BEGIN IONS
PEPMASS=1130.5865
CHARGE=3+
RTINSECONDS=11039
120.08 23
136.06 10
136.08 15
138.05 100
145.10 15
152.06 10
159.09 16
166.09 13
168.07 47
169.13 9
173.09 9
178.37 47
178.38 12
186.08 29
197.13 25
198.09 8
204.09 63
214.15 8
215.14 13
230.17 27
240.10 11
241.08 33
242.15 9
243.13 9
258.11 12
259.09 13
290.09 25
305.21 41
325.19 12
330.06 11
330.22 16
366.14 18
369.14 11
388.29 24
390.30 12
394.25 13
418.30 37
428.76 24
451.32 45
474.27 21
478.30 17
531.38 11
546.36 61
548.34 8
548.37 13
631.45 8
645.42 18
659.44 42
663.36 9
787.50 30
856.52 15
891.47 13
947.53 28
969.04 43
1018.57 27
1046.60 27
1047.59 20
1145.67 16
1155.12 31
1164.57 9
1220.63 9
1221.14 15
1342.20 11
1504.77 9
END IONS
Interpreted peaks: y1+ +F at 166.09, b1+ +(tmtpro)-L at 418.30, b2+ +Q at 546.36, b3+ +I at 659.44, b4+ +Q at 787.50, b5+ +C(cam) at 947.53, b6+ +V at 1046.60, b7+ +V at 1145.67, b10+ +EDD at 1504.77, b11++ +K(tmtpro) at 969.04, b12++ +V at 1018.57, b15++ +GTD at 1155.12, b16++ +M at 1220.63, a1+ at 390.30, a3+ at 631.45, int DDK(tmtpro) at 663.36, imm F at 120.08, cleaved tag at 305.21, b16++ 13C at 1221.14
Possible identities:
- (tmtpro)-LQIQC(cam)VVEDDK(tmtpro)VGTDMLEEQITAF: 99%
Chemical formula: C135[13C]14H243N31[15N]4O49S2 | Bonds covered: 13 of 23 | Measured neutral mass: 3388.738 Da | Termini: one end was not made by the enzyme

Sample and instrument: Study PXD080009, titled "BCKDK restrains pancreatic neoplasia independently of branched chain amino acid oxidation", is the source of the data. Sample organism: Mus musculus. Digestion was done with trypsin. For these measurements the instrument was Orbitrap Fusion Lumos and fragmentation was done by HCD.